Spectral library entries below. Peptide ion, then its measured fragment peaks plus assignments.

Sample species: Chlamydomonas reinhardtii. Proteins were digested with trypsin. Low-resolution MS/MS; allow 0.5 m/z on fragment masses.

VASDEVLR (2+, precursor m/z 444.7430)
143.04,5 [a2]
171.04,15 [b2]
175.16,4 [y1]
199.18,3
203.02,5
233.20,4
258.27,3 [b3]
272.24,9
273.14,4
285.52,5
288.26,4 [y2]
292.67,4
314.20,6
318.11,11
319.08,4
321.18,10
331.24,5
336.18,31
338.98,5
343.29,8
359.82,5
361.08,6
369.21,4
370.43,3
373.11,3 [b4]
387.31,4 [y3]
421.33,9
423.94,4
425.40,6
426.42,7
427.31,5
429.12,20
432.50,8
433.43,6
435.61,100 [p-H2O++]
436.37,53
438.40,17
439.32,5
473.31,4
484.98,3
487.38,6
493.31,5
516.40,4 [y4]
517.32,4
519.88,7
531.43,5
551.40,5
552.16,4
553.17,3
569.39,6
570.34,14
574.41,5
601.34,4 [b6]
615.41,5
616.39,7
627.43,6
631.41,4 [y5]
657.28,7
661.32,7
671.40,9
685.43,9
718.40,56 [y6]
719.37,21 [y6 M+1]
789.40,6 [y7]
How sure: confident

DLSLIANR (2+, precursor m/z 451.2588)
141.02,1
175.08,1
183.11,2
184.16,1
201.12,35 [a2]
202.09,3
229.09,31 [b2]
230.02,4
287.37,1
288.16,2
289.12,14 [y2]
290.12,2
298.10,4 [b3-H2O]
316.08,18 [b3]
317.09,3
328.10,2
328.76,1
337.31,11 [y6++]
360.15,67 [y3]
361.10,11 [y3 M+1]
383.18,2
393.11,1
393.81,2
410.46,1
411.15,28 [b4-H2O]
412.16,7 [b4-H2O M+1]
414.20,1
416.12,9
428.59,4
429.21,26 [b4]
430.18,5 [b4 M+1]
433.13,3
433.93,17
434.98,2
441.30,1
442.41,100 [p-H2O++]
443.25,6
473.22,58 [y4]
474.26,16 [y4 M+1]
496.27,1
505.40,1
514.30,5 [a5]
524.28,6 [b5-H2O]
525.21,2 [b5-H2O M+1]
539.76,1
541.35,2
542.29,43 [b5]
543.27,14 [b5 M+1]
586.34,25 [y5]
587.31,9 [y5 M+1]
595.29,2 [b6-H2O]
613.30,12 [b6]
614.30,4 [b6 M+1]
655.34,1
656.43,2
673.32,74 [y6]
674.32,30 [y6 M+1]
675.27,2
727.45,1
How sure: confident

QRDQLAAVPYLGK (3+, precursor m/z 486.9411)
187.12,15 [y2-NH3]
215.07,16
216.11,7
289.24,14 [y5++]
307.24,8
321.14,10
321.81,7
338.86,11 [y6++]
342.86,11
348.28,15
356.79,36 [b6++]
369.84,6
378.46,14
379.32,9
383.81,12
392.38,41 [b7++]
406.41,6
409.71,7 [y8++]
427.65,10
433.01,21 [b8-H2O++]
433.81,6
441.72,66 [b8++]
442.33,34
446.26,7
468.28,9
469.36,25
470.33,15
471.48,6
474.76,10
477.42,100
478.27,15
478.88,8
480.27,10 [y4]
481.05,6
526.32,7
528.22,9 [b4]
554.17,23
554.92,7
563.42,6
574.37,8
577.36,94 [y5]
578.36,34 [y5 M+1]
579.51,7
604.61,7
612.02,15
612.91,40
615.97,8
627.35,8
628.37,15 [b11++]
629.28,6
630.46,21
641.35,9 [b5]
676.46,18 [y6]
677.43,8 [y6 M+1]
712.43,8 [b6]
729.43,10
747.51,33 [y7]
748.47,13 [y7 M+1]
756.37,16
757.39,36
758.37,15
783.51,12 [b7]
784.50,6 [b7 M+1]
818.55,9 [y8]
How sure: confident

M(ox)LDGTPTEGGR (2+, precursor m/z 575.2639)
233.15,5 [a2]
261.05,4 [b2]
289.18,2 [y3]
303.27,3
376.17,4 [b3]
433.01,4 [b4]
459.94,6
460.83,9
462.04,2
466.04,3
468.03,16
468.86,14
470.88,2
471.64,4
485.20,2
489.90,6
490.66,2
502.55,2
506.05,2
510.89,4
511.68,2
514.36,3
516.18,6 [b5-H2O]
517.25,2 [b5-H2O M+1]
519.12,3 [y5]
526.01,4
526.78,3
530.90,4
532.44,3
534.17,12 [b5]
535.21,4 [b5 M+1]
536.34,4
539.09,5
542.23,3
543.07,8
543.68,5
544.79,5
545.94,3
551.45,2
552.84,7
553.62,5
554.87,9
555.68,7
556.54,8
557.40,26
558.21,6
559.31,2
560.23,3
561.52,2
563.14,29
564.00,8
565.00,5
566.05,100 [p-H2O++]
566.82,52
613.39,2
616.27,24 [y6]
617.29,7 [y6 M+1]
661.42,3
717.32,4 [y7]
774.30,8 [y8]
775.23,2 [y8 M+1]
805.27,4
889.35,12 [y9]
890.34,6
How sure: confident